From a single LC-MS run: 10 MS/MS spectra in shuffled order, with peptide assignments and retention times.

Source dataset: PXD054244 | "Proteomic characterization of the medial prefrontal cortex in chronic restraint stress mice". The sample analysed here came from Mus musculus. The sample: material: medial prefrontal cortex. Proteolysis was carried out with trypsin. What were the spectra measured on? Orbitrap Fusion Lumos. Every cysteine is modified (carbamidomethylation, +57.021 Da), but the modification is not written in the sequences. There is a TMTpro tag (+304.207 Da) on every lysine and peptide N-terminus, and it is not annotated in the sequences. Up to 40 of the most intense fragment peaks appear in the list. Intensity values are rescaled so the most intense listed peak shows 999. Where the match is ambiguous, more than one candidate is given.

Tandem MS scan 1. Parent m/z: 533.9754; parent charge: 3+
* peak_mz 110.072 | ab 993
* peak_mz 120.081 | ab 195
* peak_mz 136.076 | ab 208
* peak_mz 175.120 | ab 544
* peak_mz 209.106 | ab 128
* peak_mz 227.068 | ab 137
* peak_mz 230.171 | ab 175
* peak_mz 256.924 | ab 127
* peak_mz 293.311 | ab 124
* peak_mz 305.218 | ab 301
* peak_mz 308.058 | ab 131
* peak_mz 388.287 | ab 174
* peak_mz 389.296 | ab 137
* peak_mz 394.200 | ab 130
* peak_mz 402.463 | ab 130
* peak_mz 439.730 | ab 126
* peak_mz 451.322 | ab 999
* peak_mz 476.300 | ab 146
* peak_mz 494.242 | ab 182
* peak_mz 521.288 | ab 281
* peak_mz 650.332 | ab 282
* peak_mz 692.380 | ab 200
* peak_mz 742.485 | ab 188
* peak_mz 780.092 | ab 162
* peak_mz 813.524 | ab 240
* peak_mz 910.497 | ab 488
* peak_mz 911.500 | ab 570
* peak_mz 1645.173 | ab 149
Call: TDEHAELIVLR
Confidence: 0.99
Marked peaks: 175.120 = y1 | 742.485 = y6 | 813.524 = y7 | 521.288 = b2 | 650.332 = b3 | 394.200 = b4 2+ | 494.242 = b6 2+ | 110.072 = immonium H | 305.218 = whole tag
Retention time: 33.9 min

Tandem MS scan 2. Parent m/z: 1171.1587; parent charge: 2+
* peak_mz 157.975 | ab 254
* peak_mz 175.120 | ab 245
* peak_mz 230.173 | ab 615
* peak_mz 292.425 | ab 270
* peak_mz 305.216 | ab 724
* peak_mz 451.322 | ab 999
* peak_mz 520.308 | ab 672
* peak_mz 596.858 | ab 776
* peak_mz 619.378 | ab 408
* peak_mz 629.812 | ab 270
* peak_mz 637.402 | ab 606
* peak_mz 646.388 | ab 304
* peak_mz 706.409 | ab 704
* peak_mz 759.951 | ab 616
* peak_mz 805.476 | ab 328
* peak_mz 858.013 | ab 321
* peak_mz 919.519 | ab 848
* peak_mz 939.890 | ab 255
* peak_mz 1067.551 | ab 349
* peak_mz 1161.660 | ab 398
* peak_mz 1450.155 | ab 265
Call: NTVSVNLELTAEEWK
Confidence: 0.99
Marked peaks: 451.322 = y1 | 637.402 = y2 | 520.308 = b2 | 619.378 = b3 | 706.409 = b4 | 805.476 = b5 | 919.519 = b6 | 1161.660 = b8 | 305.216 = whole tag
Retention time: 51.8 min

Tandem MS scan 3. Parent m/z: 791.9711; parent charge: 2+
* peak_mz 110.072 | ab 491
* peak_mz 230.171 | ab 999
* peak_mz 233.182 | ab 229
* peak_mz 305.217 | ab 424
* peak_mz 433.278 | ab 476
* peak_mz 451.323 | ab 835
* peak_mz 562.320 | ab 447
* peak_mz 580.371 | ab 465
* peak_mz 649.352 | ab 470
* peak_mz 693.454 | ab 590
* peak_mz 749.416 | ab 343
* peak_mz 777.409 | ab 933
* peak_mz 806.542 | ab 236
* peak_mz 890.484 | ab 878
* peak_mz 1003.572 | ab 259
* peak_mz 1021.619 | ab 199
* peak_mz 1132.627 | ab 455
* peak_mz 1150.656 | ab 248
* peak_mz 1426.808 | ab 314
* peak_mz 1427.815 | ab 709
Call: QESQLLEK
Confidence: 0.99
Marked peaks: 451.323 = y1 | 580.371 = y2 | 693.454 = y3 | 806.542 = y4 | 1021.619 = y6 | 1150.656 = y7 | 433.278 = b1 | 562.320 = b2 | 649.352 = b3 | 777.409 = b4 | 890.484 = b5 | 1003.572 = b6 | 1132.627 = b7 | 749.416 = a4 | 305.217 = whole tag
Retention time: 32.8 min

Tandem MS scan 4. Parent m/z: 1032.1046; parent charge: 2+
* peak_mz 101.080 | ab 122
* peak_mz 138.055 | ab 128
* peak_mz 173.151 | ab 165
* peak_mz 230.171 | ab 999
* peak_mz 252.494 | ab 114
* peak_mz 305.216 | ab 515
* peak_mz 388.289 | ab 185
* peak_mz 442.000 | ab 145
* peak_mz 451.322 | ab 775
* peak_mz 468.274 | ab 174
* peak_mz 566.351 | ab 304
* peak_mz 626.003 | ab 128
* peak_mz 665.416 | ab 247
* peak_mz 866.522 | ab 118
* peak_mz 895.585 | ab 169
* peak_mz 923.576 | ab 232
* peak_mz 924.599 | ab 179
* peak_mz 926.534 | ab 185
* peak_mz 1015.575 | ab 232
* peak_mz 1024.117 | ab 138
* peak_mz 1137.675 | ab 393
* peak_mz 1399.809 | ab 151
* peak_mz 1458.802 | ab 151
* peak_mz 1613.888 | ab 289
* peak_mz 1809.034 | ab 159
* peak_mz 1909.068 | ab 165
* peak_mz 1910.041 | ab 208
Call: GKEVDNFVDK
Confidence: 0.99
Marked peaks: 451.322 = y1 | 566.351 = y2 | 665.416 = y3 | 926.534 = y5 | 923.576 = b3 | 1137.675 = b5 | 895.585 = a3 | 305.216 = whole tag
Retention time: 32.3 min

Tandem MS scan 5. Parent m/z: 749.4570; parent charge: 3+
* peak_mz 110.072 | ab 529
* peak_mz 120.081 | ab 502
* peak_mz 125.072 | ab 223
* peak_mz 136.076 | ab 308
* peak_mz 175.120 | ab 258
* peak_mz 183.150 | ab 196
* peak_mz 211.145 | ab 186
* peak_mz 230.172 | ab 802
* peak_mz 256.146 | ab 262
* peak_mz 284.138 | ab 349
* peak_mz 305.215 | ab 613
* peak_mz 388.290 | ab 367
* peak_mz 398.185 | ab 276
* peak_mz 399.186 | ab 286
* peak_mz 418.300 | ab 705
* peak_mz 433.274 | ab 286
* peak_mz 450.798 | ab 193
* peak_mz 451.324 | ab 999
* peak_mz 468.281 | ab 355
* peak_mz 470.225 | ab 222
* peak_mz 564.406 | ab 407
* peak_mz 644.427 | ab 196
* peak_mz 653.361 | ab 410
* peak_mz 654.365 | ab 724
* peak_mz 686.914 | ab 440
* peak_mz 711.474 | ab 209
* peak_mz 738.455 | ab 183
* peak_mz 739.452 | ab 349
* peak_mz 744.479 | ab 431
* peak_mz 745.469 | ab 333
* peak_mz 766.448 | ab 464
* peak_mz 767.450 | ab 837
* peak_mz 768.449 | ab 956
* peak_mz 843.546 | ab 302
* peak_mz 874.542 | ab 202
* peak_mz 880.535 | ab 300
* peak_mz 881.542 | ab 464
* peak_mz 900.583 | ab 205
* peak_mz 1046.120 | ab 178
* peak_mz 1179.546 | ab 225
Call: YKPLFDYFIK
Confidence: 0.99
Marked peaks: 451.324 = y1 | 564.406 = y2 | 711.474 = y3 | 874.542 = y4 | 468.281 = b1 | 900.583 = b2 | 450.798 = b2 2+ | 686.914 = b6 2+ | 768.449 = b7 2+ | 881.542 = y9-NH3 2+ | 120.081 = immonium F | 136.076 = immonium Y | 305.215 = whole tag
Retention time: 54.0 min

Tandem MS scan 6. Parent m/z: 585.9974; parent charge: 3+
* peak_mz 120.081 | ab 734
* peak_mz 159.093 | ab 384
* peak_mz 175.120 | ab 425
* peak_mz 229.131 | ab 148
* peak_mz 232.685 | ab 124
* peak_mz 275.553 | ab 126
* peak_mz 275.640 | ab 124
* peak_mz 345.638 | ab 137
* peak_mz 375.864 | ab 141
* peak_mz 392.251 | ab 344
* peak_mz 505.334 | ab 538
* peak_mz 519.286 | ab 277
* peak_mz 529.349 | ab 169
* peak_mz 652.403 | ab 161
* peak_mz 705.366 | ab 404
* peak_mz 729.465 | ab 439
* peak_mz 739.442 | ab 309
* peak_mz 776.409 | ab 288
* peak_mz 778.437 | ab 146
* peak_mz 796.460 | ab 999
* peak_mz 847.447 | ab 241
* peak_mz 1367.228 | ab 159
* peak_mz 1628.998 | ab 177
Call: SIFSGIAAWSSVAR
Confidence: 0.99
Marked peaks: 175.120 = y1 | 519.286 = y5 | 705.366 = y6 | 776.409 = y7 | 847.447 = y8 | 392.251 = b1 | 505.334 = b2 | 652.403 = b3 | 739.442 = b4 | 796.460 = b5 | 229.131 = y2-NH3 | 120.081 = immonium F | 159.093 = immonium W
Retention time: 57.0 min

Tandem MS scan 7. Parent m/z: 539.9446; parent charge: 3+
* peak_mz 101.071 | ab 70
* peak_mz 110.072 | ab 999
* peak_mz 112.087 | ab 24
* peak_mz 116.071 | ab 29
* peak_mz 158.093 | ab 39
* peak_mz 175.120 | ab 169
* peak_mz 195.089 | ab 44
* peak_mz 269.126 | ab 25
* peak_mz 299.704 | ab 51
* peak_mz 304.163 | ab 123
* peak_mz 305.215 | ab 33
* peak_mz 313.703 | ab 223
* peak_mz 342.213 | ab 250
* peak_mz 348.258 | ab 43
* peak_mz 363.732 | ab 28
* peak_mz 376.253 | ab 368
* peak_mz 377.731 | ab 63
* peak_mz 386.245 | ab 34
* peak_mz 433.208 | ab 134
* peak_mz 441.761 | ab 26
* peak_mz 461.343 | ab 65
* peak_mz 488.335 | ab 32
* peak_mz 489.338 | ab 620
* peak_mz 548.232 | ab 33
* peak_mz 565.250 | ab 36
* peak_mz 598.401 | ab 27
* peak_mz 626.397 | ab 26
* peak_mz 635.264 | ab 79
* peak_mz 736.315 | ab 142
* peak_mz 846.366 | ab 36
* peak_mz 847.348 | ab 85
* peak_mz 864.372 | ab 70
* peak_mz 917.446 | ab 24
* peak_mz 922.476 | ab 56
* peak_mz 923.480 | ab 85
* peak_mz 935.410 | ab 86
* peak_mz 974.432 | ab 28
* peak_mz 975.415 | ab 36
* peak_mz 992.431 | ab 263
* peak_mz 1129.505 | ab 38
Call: ALHGAQTSDEER
Confidence: 0.99
Marked peaks: 175.120 = y1 | 304.163 = y2 | 433.208 = y3 | 548.232 = y4 | 635.264 = y5 | 736.315 = y6 | 864.372 = y7 | 935.410 = y8 | 992.431 = y9 | 565.250 = y10 2+ | 376.253 = b1 | 489.338 = b2 | 626.397 = b3 | 313.703 = b3 2+ | 342.213 = b4 2+ | 377.731 = b5 2+ | 441.761 = b6 2+ | 158.093 = y1-NH3 | 846.366 = y7-H2O | 847.348 = y7-NH3 | 348.258 = a1 | 461.343 = a2 | 598.401 = a3 | 195.089 = int(HG) | 101.071 = immonium Q | 110.072 = immonium H | 112.087 = immonium R-NH3 | 305.215 = whole tag
Retention time: 19.1 min

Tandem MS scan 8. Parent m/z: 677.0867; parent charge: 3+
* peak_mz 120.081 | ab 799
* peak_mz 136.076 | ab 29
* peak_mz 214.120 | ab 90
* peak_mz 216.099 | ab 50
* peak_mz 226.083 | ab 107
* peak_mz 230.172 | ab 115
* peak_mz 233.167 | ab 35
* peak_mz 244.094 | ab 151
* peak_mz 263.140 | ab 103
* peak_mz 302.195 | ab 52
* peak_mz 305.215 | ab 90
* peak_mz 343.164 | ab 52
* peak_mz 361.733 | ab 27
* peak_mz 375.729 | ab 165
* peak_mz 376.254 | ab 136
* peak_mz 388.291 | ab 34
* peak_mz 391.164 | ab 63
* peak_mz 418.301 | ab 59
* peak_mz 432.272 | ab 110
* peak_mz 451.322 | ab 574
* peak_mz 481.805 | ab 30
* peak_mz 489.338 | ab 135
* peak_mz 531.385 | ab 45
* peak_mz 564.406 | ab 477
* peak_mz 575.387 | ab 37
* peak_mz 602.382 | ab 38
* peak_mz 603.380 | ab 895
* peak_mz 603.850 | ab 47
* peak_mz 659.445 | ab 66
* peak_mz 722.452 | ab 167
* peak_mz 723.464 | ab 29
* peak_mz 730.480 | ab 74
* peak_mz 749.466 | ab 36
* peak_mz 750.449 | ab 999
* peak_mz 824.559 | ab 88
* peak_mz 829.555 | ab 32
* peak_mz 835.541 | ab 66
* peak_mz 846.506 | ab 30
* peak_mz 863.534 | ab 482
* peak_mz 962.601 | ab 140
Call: ALNFLVNEFLLK
Confidence: 0.99
Marked peaks: 451.322 = y1 | 564.406 = y2 | 824.559 = y4 | 376.254 = b1 | 489.338 = b2 | 603.380 = b3 | 750.449 = b4 | 863.534 = b5 | 962.601 = b6 | 846.506 = b5-NH3 | 575.387 = a3 | 722.452 = a4 | 835.541 = a5 | 214.120 = int(VN) | 216.099 = int(NE-CO) | 226.083 = int(NE-H2O) | 244.094 = int(NE) | 343.164 = int(VNE) | 391.164 = int(NEF) | 120.081 = immonium F | 305.215 = whole tag
Retention time: 60.9 min

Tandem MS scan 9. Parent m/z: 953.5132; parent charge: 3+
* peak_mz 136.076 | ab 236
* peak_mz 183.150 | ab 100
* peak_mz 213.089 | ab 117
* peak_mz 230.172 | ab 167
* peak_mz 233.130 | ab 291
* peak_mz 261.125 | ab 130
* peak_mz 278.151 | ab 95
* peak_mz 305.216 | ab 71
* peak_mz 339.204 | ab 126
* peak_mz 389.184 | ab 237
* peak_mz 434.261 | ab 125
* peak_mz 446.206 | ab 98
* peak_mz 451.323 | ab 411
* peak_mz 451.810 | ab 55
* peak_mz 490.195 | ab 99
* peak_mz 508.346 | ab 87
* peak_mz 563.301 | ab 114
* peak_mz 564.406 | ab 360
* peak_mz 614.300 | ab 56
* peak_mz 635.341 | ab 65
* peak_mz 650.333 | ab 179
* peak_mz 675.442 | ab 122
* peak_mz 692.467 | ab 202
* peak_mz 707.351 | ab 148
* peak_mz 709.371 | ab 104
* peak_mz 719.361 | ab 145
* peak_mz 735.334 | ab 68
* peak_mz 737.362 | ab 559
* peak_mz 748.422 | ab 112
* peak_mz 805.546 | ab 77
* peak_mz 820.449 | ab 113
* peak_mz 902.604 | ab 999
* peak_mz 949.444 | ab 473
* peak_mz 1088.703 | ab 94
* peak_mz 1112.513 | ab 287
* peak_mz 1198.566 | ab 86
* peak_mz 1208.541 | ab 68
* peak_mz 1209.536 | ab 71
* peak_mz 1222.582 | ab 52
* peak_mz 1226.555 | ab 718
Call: EESSPDYNPYQGVSVPLQLK
Confidence: 0.99
Marked peaks: 451.323 = y1 | 564.406 = y2 | 692.467 = y3 | 805.546 = y4 | 902.604 = y5 | 451.810 = y5 2+ | 1088.703 = y7 | 434.261 = b1 | 563.301 = b2 | 650.333 = b3 | 737.362 = b4 | 949.444 = b6 | 1112.513 = b7 | 1226.555 = b8 | 675.442 = y3-NH3 | 719.361 = b4-H2O | 1208.541 = b8-H2O | 1209.536 = b8-NH3 | 709.371 = a4 | 1198.566 = a8 | 213.089 = int(PD) | 233.130 = int(PY-CO) | 261.125 = int(PY) | 339.204 = int(PLQ) | 389.184 = int(PYQ) | 446.206 = int(PYQG) | 490.195 = int(PDYN) | 136.076 = immonium Y | 305.216 = whole tag
Retention time: 52.5 min

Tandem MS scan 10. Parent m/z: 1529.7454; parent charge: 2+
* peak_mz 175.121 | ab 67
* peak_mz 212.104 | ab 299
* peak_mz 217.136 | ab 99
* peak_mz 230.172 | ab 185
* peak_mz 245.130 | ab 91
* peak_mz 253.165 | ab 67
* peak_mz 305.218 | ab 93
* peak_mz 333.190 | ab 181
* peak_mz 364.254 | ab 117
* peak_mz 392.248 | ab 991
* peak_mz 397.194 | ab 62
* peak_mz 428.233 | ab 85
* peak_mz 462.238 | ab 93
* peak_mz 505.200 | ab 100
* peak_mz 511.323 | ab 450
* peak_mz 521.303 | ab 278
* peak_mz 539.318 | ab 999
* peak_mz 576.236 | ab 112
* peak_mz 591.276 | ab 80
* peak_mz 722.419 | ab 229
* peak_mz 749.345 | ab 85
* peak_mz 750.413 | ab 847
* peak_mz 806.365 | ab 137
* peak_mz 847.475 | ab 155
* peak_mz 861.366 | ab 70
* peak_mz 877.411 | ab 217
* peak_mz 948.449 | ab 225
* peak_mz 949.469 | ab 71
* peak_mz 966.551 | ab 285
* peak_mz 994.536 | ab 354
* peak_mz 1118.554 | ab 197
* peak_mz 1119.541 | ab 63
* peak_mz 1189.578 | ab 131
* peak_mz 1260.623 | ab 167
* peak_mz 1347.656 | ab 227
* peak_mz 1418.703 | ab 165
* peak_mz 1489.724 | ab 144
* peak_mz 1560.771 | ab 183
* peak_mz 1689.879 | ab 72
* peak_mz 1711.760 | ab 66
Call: SFPNPFPDYEAAASAAGLAAGSAEETGR
Confidence: 0.99
Marked peaks: 175.121 = y1 | 333.190 = y3 | 462.238 = y4 | 591.276 = y5 | 749.345 = y7 | 806.365 = y8 | 877.411 = y9 | 948.449 = y10 | 1118.554 = y12 | 1189.578 = y13 | 1260.623 = y14 | 1347.656 = y15 | 1418.703 = y16 | 1489.724 = y17 | 1560.771 = y18 | 392.248 = b1 | 539.318 = b2 | 750.413 = b4 | 847.475 = b5 | 994.536 = b6 | 521.303 = b2-H2O | 364.254 = a1 | 511.323 = a2 | 722.419 = a4 | 212.104 = int(PN) | 217.136 = int(FP-CO) | 245.130 = int(FP) | 576.236 = int(PDYEA) | 305.218 = whole tag
Retention time: 55.0 min